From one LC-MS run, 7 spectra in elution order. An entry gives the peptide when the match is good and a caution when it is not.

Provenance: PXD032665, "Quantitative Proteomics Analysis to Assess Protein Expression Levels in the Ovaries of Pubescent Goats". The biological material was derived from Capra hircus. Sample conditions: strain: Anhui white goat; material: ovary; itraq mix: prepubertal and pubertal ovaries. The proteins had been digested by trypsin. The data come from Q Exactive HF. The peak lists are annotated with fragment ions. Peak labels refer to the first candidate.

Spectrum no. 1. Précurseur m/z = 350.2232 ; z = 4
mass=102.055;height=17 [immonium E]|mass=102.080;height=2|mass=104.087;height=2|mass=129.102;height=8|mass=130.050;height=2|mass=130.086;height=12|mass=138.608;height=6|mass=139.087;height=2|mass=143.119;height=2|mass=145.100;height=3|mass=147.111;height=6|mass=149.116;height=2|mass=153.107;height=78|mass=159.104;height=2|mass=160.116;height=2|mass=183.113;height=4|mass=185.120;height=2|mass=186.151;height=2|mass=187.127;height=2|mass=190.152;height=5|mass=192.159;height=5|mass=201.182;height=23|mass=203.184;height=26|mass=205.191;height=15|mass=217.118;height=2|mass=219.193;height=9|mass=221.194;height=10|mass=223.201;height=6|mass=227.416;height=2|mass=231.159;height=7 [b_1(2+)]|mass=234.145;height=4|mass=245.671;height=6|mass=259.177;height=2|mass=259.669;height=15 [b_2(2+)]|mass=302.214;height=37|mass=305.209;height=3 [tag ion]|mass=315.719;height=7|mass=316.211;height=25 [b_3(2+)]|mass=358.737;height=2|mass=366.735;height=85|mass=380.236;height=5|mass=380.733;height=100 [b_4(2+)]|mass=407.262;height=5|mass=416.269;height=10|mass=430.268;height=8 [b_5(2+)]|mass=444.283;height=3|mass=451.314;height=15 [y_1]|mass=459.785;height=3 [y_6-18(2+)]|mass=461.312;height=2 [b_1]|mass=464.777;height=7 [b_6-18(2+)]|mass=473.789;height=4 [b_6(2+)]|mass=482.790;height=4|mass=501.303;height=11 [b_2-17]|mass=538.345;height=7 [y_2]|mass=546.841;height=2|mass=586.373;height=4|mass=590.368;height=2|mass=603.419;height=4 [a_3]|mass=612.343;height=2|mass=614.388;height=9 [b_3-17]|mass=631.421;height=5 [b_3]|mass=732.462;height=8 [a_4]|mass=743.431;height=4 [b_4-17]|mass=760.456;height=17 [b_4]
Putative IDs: {"[iTRAQ8plex]-RGLEVSK[iTRAQ8plex] as its M+1 isotope": "near certain, 99%"}

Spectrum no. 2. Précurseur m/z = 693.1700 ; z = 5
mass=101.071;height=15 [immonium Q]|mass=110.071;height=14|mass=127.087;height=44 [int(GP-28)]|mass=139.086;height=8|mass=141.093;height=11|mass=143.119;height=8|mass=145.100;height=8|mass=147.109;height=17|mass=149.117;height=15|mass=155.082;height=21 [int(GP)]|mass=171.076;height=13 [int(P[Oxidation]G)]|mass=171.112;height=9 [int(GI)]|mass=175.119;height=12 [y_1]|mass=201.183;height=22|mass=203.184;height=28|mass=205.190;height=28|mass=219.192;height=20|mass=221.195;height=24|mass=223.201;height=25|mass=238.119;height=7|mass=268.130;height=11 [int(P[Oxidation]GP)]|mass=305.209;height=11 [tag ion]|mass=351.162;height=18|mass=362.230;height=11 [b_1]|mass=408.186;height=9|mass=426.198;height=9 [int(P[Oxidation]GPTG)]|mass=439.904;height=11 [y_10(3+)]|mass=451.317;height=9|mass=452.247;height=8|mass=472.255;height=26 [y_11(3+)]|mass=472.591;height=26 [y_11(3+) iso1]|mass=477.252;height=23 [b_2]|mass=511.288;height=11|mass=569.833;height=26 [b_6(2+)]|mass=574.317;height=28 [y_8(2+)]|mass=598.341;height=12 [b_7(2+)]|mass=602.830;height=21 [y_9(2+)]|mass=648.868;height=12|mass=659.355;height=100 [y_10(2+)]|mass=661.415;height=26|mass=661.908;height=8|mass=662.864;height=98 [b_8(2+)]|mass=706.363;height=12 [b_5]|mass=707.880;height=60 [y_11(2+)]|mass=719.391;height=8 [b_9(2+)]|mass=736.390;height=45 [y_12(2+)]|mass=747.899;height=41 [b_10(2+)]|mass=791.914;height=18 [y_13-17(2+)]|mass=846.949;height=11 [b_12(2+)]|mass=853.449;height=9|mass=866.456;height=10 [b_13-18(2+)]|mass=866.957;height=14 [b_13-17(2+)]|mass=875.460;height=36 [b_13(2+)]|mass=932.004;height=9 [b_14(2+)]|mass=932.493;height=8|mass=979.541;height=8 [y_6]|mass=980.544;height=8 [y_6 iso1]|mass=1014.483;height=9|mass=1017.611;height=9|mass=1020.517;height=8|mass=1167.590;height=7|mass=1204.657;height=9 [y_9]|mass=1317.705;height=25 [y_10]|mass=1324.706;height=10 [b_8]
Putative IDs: {"[iTRAQ8plex]-GDTGAK[iTRAQ8plex]GEP[Oxidation]GPTGIQGPP[Oxidation]GPAGEEGK[iTRAQ8plex]R": "very likely, 90%"}

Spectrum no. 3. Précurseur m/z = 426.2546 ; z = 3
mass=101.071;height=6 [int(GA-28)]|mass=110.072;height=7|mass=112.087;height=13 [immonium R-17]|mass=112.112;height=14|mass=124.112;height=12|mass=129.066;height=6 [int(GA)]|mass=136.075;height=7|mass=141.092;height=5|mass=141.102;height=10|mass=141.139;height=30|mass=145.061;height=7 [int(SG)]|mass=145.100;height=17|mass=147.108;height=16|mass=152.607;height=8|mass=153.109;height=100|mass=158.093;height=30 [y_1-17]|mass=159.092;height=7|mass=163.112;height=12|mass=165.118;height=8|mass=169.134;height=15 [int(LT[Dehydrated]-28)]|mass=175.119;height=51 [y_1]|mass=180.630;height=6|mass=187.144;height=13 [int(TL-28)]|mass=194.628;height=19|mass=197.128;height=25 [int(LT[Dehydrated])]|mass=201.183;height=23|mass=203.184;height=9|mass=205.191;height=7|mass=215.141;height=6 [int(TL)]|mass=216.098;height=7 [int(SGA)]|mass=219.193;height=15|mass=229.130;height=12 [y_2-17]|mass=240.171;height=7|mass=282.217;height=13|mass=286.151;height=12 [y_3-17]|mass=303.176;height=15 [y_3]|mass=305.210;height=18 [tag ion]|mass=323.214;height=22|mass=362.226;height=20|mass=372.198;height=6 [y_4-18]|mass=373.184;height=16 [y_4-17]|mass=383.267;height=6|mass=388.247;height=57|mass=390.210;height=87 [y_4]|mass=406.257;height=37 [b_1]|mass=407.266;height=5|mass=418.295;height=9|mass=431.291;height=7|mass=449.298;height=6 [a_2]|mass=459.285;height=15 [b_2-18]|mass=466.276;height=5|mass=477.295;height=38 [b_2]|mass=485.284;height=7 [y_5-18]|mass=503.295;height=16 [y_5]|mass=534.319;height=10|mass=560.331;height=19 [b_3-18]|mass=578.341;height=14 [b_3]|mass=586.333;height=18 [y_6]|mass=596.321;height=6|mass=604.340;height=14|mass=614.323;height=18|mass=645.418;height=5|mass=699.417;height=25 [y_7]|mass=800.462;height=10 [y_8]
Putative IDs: {"[iTRAQ8plex]-TATLT[Dehydrated]ISGAR": "likely, 80%", "[iTRAQ8plex]-TAT[Dehydrated]LTISGAR": "long shot, 5%"}
Too few site-determining ions to place the modification firmly.

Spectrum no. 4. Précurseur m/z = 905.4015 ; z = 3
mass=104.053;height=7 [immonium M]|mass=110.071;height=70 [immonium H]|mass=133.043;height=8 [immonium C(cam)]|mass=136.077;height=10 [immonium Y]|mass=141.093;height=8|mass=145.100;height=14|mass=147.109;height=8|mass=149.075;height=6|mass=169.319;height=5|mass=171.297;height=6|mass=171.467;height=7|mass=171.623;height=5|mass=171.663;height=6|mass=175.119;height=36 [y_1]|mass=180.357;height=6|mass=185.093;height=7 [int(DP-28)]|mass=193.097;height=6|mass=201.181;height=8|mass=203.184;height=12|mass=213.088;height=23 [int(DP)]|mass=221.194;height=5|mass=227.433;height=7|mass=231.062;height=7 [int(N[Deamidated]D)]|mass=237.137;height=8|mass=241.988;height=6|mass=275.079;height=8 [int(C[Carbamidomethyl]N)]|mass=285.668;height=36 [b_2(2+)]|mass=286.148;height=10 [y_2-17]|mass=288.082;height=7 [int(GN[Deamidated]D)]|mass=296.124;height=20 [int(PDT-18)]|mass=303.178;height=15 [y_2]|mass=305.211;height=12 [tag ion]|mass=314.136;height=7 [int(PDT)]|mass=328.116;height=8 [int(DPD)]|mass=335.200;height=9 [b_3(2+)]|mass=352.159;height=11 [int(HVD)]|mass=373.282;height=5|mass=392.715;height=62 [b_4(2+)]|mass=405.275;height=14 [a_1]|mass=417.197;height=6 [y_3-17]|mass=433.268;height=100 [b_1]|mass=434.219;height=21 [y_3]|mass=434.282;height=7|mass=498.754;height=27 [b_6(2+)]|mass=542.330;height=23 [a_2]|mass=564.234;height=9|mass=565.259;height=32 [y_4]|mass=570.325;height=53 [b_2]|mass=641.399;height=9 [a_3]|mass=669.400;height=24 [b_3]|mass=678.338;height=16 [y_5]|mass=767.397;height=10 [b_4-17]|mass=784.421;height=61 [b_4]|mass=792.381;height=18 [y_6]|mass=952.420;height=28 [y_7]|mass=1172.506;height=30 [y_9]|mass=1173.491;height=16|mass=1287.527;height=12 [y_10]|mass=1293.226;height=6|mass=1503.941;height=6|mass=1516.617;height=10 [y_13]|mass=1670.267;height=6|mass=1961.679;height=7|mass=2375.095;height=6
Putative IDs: {"[iTRAQ8plex]-QHVDPDTTGGN[Deamidated]DGYC[Carbamidomethyl]NLMMQR": "toss-up, 55%", "[iTRAQ8plex]-QHVDPDTTGGNDGYC[Carbamidomethyl]NLMMQR as its M+1 isotope": "long shot, 30%"}
The 1 Da shift has two readings: isotope or deamidation.

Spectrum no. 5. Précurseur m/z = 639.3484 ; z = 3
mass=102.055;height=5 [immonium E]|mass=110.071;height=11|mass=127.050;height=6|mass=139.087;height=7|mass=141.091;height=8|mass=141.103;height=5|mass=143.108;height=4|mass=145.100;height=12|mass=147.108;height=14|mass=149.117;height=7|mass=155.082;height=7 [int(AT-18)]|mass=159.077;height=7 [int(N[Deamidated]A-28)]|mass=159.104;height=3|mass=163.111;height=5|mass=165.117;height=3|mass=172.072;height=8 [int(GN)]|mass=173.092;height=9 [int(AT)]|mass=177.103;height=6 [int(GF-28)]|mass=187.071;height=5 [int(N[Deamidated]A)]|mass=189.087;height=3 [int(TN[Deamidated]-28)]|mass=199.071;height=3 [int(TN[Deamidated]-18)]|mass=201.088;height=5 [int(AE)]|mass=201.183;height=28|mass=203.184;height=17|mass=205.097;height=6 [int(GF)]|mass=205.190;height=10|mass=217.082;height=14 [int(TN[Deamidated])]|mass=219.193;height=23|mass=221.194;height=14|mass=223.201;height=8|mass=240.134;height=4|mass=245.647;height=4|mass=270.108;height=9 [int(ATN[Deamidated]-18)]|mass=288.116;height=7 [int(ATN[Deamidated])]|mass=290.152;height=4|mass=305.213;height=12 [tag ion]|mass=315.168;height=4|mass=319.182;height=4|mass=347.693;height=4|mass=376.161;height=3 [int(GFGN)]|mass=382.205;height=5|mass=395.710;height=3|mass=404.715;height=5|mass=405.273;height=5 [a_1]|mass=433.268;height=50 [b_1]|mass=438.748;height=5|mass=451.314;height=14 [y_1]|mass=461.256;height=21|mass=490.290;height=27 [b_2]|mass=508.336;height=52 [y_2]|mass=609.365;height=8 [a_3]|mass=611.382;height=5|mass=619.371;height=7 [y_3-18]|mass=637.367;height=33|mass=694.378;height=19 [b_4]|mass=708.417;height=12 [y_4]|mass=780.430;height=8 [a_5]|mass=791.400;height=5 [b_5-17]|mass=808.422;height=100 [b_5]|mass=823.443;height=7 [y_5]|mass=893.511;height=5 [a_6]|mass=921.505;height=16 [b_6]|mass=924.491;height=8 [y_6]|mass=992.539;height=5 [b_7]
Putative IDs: {"[iTRAQ8plex]-QGFGNIATN[Deamidated]AEGK[iTRAQ8plex]": "near certain, 99%"}

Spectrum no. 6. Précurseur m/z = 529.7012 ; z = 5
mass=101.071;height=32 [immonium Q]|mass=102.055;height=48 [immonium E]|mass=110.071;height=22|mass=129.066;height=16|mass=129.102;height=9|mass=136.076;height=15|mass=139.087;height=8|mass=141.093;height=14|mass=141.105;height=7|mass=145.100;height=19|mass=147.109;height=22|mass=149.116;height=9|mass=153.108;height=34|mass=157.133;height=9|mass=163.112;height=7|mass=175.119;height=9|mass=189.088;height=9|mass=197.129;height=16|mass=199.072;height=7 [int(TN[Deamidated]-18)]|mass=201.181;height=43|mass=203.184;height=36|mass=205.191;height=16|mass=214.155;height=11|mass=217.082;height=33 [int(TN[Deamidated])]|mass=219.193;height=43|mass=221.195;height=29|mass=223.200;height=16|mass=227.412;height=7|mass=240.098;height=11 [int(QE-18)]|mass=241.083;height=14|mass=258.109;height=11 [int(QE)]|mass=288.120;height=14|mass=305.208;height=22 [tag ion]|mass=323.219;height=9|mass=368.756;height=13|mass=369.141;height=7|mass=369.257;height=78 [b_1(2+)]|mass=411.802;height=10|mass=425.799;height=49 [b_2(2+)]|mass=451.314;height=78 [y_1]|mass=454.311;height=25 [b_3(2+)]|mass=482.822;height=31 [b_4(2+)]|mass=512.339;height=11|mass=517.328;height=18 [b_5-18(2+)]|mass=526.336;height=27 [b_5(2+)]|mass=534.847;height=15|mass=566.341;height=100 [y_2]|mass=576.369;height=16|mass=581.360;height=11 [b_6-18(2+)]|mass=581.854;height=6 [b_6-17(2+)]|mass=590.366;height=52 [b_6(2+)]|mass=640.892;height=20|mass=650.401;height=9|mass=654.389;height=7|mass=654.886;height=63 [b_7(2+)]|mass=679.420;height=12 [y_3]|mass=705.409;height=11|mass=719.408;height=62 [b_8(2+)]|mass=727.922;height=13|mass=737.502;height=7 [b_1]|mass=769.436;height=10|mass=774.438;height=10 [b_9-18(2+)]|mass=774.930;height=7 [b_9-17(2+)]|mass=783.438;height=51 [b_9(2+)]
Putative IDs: {"[iTRAQ8plex]-K[iTRAQ8plex]LGGSQEEQITN[Deamidated]AIDK[iTRAQ8plex]": "likely, 75%", "[iTRAQ8plex]-K[iTRAQ8plex]LGGSQEEQITNAIDK[iTRAQ8plex] as its M+1 isotope": "long shot, 15%"}
The 1 Da shift has two readings: isotope or deamidation.

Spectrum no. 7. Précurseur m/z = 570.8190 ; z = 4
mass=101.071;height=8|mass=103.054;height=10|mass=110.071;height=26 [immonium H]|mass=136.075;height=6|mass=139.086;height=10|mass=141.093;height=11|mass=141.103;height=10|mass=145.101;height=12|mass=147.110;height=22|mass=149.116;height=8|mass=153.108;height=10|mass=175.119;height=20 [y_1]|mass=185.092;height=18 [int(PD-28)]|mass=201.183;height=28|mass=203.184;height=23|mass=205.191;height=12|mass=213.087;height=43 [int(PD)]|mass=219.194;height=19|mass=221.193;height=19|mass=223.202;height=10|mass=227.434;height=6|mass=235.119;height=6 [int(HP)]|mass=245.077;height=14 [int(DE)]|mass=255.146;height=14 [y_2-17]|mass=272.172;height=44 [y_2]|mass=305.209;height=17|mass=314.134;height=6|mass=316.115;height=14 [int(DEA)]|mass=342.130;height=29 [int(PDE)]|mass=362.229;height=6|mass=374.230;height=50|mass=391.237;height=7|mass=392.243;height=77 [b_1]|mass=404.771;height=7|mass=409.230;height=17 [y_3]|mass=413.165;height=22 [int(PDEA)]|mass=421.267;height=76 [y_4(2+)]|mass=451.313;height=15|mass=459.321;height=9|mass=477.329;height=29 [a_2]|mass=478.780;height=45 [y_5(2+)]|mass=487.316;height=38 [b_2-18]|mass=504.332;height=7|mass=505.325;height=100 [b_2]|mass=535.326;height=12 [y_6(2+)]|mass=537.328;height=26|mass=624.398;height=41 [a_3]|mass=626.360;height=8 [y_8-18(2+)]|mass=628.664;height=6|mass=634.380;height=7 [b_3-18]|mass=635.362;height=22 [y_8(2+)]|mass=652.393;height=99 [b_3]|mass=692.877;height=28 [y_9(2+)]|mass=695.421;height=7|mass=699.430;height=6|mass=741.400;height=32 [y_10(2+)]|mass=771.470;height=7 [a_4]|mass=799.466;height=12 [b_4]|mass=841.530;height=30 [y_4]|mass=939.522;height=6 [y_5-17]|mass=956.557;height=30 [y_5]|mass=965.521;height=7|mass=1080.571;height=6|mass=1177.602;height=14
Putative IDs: {"[iTRAQ8plex]-SLFFPDEAIN[Deamidated]K[iTRAQ8plex]HPR": "near certain, 99%"}